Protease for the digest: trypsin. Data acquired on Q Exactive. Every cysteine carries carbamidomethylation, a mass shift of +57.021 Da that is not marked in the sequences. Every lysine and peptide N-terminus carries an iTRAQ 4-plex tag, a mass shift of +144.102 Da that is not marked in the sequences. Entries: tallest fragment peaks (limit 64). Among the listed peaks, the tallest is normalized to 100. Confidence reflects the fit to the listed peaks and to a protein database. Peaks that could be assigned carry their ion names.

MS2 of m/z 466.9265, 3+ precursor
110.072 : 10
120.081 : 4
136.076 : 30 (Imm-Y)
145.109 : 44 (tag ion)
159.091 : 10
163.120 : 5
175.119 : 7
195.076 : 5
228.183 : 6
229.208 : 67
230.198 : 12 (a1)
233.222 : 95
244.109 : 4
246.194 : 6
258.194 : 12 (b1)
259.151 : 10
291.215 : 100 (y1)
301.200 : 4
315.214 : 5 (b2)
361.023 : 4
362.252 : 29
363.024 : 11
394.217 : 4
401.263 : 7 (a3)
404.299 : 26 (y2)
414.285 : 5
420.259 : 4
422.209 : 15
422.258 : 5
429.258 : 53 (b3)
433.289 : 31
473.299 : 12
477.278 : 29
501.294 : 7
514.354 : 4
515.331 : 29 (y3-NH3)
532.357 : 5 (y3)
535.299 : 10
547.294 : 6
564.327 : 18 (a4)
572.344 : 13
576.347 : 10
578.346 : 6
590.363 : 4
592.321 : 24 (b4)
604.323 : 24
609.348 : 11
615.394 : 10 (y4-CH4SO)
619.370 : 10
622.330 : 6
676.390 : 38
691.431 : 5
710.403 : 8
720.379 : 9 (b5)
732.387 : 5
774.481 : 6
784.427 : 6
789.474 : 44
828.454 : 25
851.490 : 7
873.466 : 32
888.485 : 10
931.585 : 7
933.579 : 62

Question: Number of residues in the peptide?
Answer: 9 residues long.

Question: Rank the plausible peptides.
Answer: LGNYQM(ox)QLK, probability 99%